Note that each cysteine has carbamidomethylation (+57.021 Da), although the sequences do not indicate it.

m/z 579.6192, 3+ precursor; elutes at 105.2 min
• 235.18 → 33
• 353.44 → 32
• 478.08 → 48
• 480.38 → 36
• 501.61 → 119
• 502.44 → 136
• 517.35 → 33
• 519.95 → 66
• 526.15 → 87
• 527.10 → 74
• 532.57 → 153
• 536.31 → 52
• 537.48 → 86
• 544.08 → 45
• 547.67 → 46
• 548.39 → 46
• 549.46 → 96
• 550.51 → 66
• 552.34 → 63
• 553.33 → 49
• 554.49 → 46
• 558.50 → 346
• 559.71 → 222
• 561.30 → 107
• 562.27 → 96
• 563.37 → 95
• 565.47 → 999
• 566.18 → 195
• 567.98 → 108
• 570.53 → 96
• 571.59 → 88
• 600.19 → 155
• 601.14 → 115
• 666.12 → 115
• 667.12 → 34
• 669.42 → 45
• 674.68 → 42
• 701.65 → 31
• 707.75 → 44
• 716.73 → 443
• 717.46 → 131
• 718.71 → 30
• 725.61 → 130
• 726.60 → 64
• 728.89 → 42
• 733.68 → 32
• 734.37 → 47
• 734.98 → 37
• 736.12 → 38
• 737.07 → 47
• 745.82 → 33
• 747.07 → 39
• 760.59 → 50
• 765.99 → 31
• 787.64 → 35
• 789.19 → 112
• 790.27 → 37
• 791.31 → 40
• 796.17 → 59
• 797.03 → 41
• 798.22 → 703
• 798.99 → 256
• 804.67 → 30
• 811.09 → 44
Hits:
1. (carb)-VYTMHEIDRLGMTK, 0.85
Mods: carbamylation on the N-terminus | Theoretical neutral mass: 1735.8386 Da | Bonds covered: 5 of 13 | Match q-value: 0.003 | Taxon: Bacillus subtilis | Precursor neutral mass: 1735.836 Da
Marked peaks:
• 235.18 → 33 "?"
• 353.44 → 32 "?"
• 478.08 → 48 "?"
• 480.38 → 36 "?"
• 501.61 → 119 "?"
• 502.44 → 136 "?"
• 517.35 → 33 "?"
• 519.95 → 66 "?"
• 526.15 → 87 "?"
• 527.10 → 74 "?"
• 532.57 → 153 "?"
• 536.31 → 52 "?"
• 537.48 → 86 "?"
• 544.08 → 45 "?"
• 547.67 → 46 "?"
• 548.39 → 46 "?"
• 549.46 → 96 "y5"
• 550.51 → 66 "?"
• 552.34 → 63 "?"
• 553.33 → 49 "?"
• 554.49 → 46 "?"
• 558.50 → 346 "?"
• 559.71 → 222 "?"
• 561.30 → 107 "?"
• 562.27 → 96 "?"
• 563.37 → 95 "?"
• 565.47 → 999 "?"
• 566.18 → 195 "?"
• 567.98 → 108 "?"
• 570.53 → 96 "?"
• 571.59 → 88 "?"
• 600.19 → 155 "y10++"
• 601.14 → 115 "?"
• 666.12 → 115 "y11++"
• 667.12 → 34 "?"
• 669.42 → 45 "?"
• 674.68 → 42 "?"
• 701.65 → 31 "?"
• 707.75 → 44 "?"
• 716.73 → 443 "y12++"
• 717.46 → 131 "?"
• 718.71 → 30 "?"
• 725.61 → 130 "?"
• 726.60 → 64 "?"
• 728.89 → 42 "?"
• 733.68 → 32 "?"
• 734.37 → 47 "?"
• 734.98 → 37 "?"
• 736.12 → 38 "?"
• 737.07 → 47 "?"
• 745.82 → 33 "?"
• 747.07 → 39 "?"
• 760.59 → 50 "?"
• 765.99 → 31 "?"
• 787.64 → 35 "?"
• 789.19 → 112 "?"
• 790.27 → 37 "?"
• 791.31 → 40 "?"
• 796.17 → 59 "?"
• 797.03 → 41 "?"
• 798.22 → 703 "y13++"
• 798.99 → 256 "?"
• 804.67 → 30 "?"
• 811.09 → 44 "?"

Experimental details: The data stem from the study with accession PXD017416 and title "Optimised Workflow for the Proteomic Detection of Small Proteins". Source species: Bacillus subtilis subsp. subtilis str. 168. Recorded for this sample: strain: 168 trp+; material: cells; extract: Lys-C digest; method: LTQ Orbitrap Elite, CID. Which fragmentation method? CID. Low-resolution MS/MS; allow 0.5 m/z on fragment masses.